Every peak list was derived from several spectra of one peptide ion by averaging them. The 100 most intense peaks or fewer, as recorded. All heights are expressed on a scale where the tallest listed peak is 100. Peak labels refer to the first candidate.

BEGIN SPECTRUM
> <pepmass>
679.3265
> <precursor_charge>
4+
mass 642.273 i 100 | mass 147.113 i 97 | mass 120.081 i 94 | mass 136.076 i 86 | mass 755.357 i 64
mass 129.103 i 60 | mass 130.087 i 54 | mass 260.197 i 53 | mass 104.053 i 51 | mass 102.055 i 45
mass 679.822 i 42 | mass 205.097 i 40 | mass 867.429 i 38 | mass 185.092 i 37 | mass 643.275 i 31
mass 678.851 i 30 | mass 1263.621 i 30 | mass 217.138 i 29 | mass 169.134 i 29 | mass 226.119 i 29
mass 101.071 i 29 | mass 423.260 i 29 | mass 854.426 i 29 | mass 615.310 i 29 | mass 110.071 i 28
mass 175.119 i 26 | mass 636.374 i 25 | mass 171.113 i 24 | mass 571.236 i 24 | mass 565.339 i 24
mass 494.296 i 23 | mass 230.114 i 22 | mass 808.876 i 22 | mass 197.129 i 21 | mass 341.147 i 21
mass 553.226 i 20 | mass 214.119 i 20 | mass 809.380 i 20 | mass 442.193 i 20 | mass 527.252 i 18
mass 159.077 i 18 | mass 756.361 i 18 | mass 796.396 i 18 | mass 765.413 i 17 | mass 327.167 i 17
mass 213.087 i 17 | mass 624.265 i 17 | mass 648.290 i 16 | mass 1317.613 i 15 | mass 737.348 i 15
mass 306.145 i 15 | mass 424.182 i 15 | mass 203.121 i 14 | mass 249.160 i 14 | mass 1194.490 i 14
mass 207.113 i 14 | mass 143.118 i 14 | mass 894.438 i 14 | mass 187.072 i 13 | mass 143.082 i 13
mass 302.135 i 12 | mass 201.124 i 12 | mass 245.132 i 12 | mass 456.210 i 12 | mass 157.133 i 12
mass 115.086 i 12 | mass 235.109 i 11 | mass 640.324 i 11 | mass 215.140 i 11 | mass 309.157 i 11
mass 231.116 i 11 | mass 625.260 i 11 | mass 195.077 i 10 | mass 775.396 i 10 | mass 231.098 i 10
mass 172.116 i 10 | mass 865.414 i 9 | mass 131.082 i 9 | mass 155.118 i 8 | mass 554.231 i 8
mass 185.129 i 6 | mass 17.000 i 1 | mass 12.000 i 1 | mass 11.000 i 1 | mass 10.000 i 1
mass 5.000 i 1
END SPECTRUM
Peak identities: 147.11 [y1 +K] | 260.20 [y2 +I] | 423.26 [y3 +Y] | 494.30 [y4 +A] | 565.34 [y5 +A] | 636.37 [y6 +A] | 765.41 [y7 +E] | 808.88 [y16^2] | 865.41 [y17^2 +I] | 213.09 [b2 +DP] | 341.15 [b3 +Q] | 442.19 [b4 +T] | 571.24 [b5 +E] | 642.27 [b6 +A] | 755.36 [b7 +I] | 854.43 [b8 +V] | 129.10 [y1-H2O] | 130.09 [y1-NH3] | 195.08 [b2-H2O] | 424.18 [b4-H2O] | 553.23 [b5-H2O] | 624.27 [b6-H2O] | 737.35 [b7-H2O] | 185.09 [a2] | 115.09 [int(AA-CO)] | 131.08 [int(SA-CO)] | 143.08 [int(AA)] | 143.12 [int(IG-CO)] | 157.13 [int(AI-CO)] | 159.08 [int(SA)] | 171.11 [int(IG)] | 185.13 [int(AI)] | 187.07 [int(GE)] | 203.12 [int(VM-CO)] | 207.11 [int(AY-CO)] | 214.12 [int(AAA)] | 217.14 [int(MI-CO)] | 226.12 [int(PQ)] | 230.11 [int(QT)] | 231.10 [int(TE)] | 231.12 [int(VM)] | 235.11 [int(AY)] | 245.13 [int(MI)] | 302.14 [int(TEA)] | 306.15 [int(AAY)] | 309.16 [int(PQT-H2O)] | 327.17 [int(PQT)] | 456.21 [int(PQTE)] | 527.25 [int(PQTEA)] | 640.32 [int(PQTEAI)] | 101.07 [imm(Q)] | 102.06 [imm(E)] | 104.05 [imm(M)] | 136.08 [imm(Y)] | 554.23 [b5-H2O M+1] | 625.26 [b6-H2O M+1] | 643.28 [b6 M+1] | 756.36 [b7 M+1] | 809.38 [y16^2 M+1]
Top candidate: DPQTEAIVMIGEIGGSAEEEAAAYIK and a sodium ion in place of a proton (+21.982 Da), position not fixed by the fragments
Confidence: secure, 99%

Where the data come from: Sample origin: Escherichia coli. Fragment ions were generated by HCD.